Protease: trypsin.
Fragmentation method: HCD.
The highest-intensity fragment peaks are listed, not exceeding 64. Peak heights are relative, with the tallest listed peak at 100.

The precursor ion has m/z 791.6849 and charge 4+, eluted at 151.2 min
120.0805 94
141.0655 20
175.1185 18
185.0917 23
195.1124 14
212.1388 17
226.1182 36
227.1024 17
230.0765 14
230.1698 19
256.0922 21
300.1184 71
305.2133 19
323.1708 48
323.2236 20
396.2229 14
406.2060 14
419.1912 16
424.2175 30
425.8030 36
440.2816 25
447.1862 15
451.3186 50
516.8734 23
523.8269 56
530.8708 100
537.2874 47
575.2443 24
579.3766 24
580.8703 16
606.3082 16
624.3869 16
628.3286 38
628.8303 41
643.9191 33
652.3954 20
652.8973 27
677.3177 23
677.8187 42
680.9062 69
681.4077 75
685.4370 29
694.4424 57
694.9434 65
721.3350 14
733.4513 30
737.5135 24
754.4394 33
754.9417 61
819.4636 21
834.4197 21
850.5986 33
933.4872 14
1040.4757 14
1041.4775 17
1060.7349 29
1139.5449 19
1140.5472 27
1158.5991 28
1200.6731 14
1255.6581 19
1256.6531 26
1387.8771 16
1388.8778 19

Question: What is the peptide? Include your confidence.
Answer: [+304.2071]-K[+304.2071]IPIPETPPQTPPQVLDS[+79.9663]PHQR
How sure: very strong, 99%
Lower-ranked matches: none close

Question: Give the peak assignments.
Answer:
| m/z | ion |
|---|---|
| 175.12 | y1 |
| 305.21 | tag ion |
| 323.17 | int(PPQ) |
| 424.22 | int(TPPQ) |
| 425.80 | b2++ |
| 530.87 | b4++ |
| 537.29 | y4 |
| 606.31 | y5-H3PO4 |
| 628.33 | y11-H3PO4++ |
| 628.83 | y11-H3PO4++ 13C |
| 643.92 | b6++ |
| 677.32 | y11++ |
| 685.44 | b7-H2O++ |
| 694.44 | b7++ |
| 694.94 | b7++ 13C |
| 721.34 | y6-H3PO4 |
| 737.51 | b1 |
| 834.42 | y7-H3PO4 |
| 850.60 | b2 |
| 933.49 | y8-H3PO4 |
| 1060.73 | b4 |
| 1158.60 | y10-H3PO4 |
| 1255.66 | y11-H3PO4 |
| 1256.65 | y11-H3PO4 13C |
| 1387.88 | b7 |
| 1388.88 | b7 13C |

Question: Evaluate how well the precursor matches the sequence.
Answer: Error +0.5 ppm vs. calculated m/z 791.6845.